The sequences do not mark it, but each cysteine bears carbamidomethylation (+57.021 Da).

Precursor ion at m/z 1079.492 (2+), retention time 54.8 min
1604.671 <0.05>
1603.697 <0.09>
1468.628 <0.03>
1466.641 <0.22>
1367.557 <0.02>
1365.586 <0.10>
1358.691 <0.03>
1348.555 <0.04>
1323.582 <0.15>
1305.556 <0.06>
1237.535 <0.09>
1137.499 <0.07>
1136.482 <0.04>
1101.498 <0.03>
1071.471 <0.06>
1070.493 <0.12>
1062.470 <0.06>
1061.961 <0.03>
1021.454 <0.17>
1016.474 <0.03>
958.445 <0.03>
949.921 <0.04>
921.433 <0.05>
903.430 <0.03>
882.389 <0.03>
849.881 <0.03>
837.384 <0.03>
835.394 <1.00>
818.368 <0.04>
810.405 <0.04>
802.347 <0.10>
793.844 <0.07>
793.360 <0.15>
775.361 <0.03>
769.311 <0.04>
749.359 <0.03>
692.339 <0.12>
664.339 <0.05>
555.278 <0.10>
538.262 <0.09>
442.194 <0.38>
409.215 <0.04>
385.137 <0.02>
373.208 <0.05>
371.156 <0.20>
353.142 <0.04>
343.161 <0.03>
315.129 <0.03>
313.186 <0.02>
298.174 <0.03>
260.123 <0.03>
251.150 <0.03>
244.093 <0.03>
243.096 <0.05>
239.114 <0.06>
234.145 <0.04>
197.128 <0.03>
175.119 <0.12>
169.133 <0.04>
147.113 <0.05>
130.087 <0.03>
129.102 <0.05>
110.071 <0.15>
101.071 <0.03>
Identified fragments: 175.119 (y1 +R), 409.215 (y3 +YA), 538.262 (y4 +E), 835.394 (y7 +PAE), 1021.454 (y9 +AD), 1136.482 (y10 +D), 1237.535 (y11 +T), 1365.586 (y12 +Q), 1466.641 (y13 +T), 1603.697 (y14 +H), 802.347 (y14²⁺), 958.445 (y17²⁺ +QAL), 243.096 (b2 +(fo)-VD), 371.156 (b3 +Q), 442.194 (b4 +A), 555.278 (b5 +L), 692.339 (b6 +H), 921.433 (b8 +TQ), 1137.499 (b10 +TD), 1323.582 (b12 +AD), 818.368 (y7-NH3), 1348.555 (y12-NH3), 793.360 (y14-H2O²⁺), 793.844 (y14-NH3²⁺), 849.881 (y15-H2O²⁺), 949.921 (y17-NH3²⁺), 353.142 (b3-H2O), 775.361 (b7-H2O), 903.430 (b8-H2O), 1305.556 (b12-H2O), 343.161 (a3), 664.339 (a6), 1070.493 (precursor-H2O²⁺), 239.114 (int(HT)), 244.093 (int(DQ)), 251.150 (int(LH)), 313.186 (int(QAL)), 315.129 (int(DQA)), 101.071 (Imm-Q), 110.071 (Imm-H)
Assignment: (fo)-VDQALHTQTDADPAEEYAR (highly likely)
Molecular formula: C90H136N26O36; Calculated monoisotopic mass: 2156.9611 Da; Bond coverage: 13 of 18; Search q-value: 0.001; Precursor neutral mass: 2156.969 Da

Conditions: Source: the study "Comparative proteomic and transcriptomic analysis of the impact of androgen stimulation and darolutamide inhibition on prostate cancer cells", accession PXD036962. This one is from Homo sapiens. Conditions of this sample: strain: VCaP; material: prostate cancer cell line. Protease for the digest: trypsin. Fragment spectra were generated by HCD and measured on Q Exactive Plus.